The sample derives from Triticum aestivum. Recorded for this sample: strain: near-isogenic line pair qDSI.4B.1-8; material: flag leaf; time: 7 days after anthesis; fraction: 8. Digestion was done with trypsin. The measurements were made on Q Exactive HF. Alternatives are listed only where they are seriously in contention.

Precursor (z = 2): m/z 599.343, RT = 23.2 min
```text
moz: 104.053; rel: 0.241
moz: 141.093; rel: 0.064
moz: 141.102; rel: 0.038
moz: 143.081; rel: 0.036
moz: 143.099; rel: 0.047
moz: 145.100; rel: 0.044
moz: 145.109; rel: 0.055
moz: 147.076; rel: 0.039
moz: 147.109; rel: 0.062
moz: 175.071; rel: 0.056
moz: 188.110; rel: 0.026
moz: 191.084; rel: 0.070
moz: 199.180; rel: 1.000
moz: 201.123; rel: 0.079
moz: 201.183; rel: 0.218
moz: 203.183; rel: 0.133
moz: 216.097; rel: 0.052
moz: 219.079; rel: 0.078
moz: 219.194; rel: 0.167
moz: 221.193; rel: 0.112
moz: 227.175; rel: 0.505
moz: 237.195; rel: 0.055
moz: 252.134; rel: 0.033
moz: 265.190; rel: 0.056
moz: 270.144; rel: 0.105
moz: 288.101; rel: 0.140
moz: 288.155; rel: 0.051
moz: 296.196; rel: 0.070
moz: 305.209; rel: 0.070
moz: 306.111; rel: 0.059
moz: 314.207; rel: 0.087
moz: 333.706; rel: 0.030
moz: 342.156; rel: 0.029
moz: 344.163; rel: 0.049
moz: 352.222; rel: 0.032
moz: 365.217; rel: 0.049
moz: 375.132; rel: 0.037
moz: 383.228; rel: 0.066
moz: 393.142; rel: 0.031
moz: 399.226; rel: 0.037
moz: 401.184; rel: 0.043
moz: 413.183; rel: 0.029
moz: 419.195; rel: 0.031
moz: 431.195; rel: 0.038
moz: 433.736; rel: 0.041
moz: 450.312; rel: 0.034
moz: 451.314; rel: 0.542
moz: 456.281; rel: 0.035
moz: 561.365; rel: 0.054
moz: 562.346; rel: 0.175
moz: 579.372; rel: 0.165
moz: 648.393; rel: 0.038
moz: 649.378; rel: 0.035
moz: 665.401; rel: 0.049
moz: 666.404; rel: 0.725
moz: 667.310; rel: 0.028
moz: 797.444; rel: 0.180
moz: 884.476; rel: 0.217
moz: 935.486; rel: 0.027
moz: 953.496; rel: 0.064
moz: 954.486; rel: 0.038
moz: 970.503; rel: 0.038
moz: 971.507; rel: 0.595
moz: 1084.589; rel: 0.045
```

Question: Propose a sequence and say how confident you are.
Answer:
  ILSSMSQK[iTRAQ8plex], probability 99%

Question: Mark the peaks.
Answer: 104.05 (imm M), 147.08 (SS-CO internal), 175.07 (SS internal), 191.08 (SM-CO internal), 199.18 (a2), 201.12 (LS internal), 216.10 (SQ internal), 219.08 (SM internal), 227.18 (b2), 270.14 (LSS-H2O internal), 288.10 (SSM-H2O internal), 288.16 (LSS internal), 296.20 (b3-H2O), 305.21 (whole tag), 306.11 (SSM internal), 314.21 (b3), 383.23 (b4-H2O), 393.14 (SSMS internal), 399.23 (y4²⁺), 419.20 (LSSM internal), 433.74 (y5-H2O²⁺), 451.31 (y1), 561.37 (y2-H2O), 562.35 (y2-NH3), 579.37 (y2), 648.39 (y3-H2O), 649.38 (y3-NH3), 666.40 (y3), 797.44 (y4), 884.48 (y5), 953.50 (y6-H2O), 954.49 (y6-NH3), 971.51 (y6), 1084.59 (y7)

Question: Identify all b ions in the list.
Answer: b2 and b3.

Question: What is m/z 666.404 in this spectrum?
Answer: For m/z 666.404, the assignment is y3: the last 3 residues (SQK), charge 1+.

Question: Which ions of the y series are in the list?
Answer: y1, y2, y3, y4, y5, y6 and y7.

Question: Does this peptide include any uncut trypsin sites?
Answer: No missed sites.